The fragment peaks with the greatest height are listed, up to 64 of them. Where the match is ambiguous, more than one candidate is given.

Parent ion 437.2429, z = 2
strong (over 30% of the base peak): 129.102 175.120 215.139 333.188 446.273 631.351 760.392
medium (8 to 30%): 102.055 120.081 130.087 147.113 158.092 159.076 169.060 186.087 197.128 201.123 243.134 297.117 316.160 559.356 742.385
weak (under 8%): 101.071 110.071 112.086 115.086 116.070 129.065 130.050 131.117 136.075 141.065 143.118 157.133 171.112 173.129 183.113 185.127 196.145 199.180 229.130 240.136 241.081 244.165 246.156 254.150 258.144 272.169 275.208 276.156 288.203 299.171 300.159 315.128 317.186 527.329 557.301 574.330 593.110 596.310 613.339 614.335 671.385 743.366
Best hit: LEGQISAR
Certainty: 0.99
Modifications: none
Formula: C36H64N12O13
Error: -0.4 ppm
Explained intensity: 65%
Bond coverage: 7 of 7
Neutral mass: 872.471 Da
Residues whose order the peaks leave open: none
Peak identities: 101.07 is imm(Q); 102.06 is imm(E); 112.09 is imm(R-NH3); 141.07 is int. SA-H2O; 158.09 is y1-NH3; 159.08 is int. SA; 173.13 is int. IS-CO; 175.12 is y1; 183.11 is int. IS-H2O; 186.09 is int. GQ; 201.12 is int. IS; 215.14 is a2; 229.13 is y2-NH3; 243.13 is b2; 246.16 is y2; 297.12 is int. EGQ-H2O; 299.17 is int. GQI; 300.16 is b3; 315.13 is int. EGQ; 316.16 is y3-NH3; 333.19 is y3; 446.27 is y4; 557.30 is y5-NH3; 574.33 is y5; 613.34 is y6-H2O; 631.35 is y6; 742.39 is y7-H2O; 743.37 is y7-NH3; 760.39 is y7

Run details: The sample: run type: standard. Tandem mass spectra were obtained by HCD. The peptides are synthetic standards.